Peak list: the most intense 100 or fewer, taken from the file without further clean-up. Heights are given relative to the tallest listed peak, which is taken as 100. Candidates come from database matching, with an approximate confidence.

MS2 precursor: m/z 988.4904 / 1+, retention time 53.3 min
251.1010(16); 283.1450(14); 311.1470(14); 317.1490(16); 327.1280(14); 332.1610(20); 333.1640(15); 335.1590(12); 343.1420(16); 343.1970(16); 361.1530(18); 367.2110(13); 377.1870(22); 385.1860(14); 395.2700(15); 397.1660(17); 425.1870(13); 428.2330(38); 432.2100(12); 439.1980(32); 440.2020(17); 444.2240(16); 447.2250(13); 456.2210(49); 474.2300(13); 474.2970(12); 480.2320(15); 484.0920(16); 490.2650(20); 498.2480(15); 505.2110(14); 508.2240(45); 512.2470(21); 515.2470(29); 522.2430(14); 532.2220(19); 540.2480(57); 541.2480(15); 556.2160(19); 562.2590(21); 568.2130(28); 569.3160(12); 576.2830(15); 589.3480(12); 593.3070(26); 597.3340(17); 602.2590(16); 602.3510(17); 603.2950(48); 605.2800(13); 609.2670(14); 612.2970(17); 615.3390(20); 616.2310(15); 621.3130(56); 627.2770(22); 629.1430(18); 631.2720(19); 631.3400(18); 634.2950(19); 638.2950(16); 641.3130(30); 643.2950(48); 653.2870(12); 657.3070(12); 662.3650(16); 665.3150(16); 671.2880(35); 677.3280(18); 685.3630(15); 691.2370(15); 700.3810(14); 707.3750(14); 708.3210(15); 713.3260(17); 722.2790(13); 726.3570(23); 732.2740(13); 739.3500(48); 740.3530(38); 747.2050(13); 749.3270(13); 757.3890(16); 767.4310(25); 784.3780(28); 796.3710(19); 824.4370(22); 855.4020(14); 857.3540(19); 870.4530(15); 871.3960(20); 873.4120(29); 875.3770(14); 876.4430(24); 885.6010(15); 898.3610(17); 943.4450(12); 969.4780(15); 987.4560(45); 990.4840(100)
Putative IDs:
1. IMTGAFYSV - 99%
Chemical formula: C46H69N9O13S; Matched intensity: 18%; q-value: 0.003; Source protein: Choline/ethanolamine transporter FLVCR1 (FLVCR1, Q9Y5Y0); Location: 343-351; Protein's organism: Homo sapiens; Order taken from the database: M2-T3, G4-A5
Labelled peaks: 385.1860 b4-18 | 456.2210 b5-18 | 474.2300 b5 | 515.2470 y4 | 593.3070 a6 | 603.2950 b6-18 | 621.3130 b6 | 643.2950 y6 | 726.3570 y7-18 | 784.3780 b7 | 857.3540 y8-18 | 871.3960 b8 | 875.3770 y8

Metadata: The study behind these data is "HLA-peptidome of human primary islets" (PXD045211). Species sampled: Homo sapiens. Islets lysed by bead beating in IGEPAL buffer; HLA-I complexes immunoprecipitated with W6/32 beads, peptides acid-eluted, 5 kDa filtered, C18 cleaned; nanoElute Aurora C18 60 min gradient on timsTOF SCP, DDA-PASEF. Experimental condition: material: pancreatic islets; clinical group: non-diabetic donor; treatment: none (untreated); extract: HLA class I-bound peptides (W6/32 immunoprecipitation). Which protease was used? None; the peptides were measured undigested. The peptides were measured on timsTOF SCP.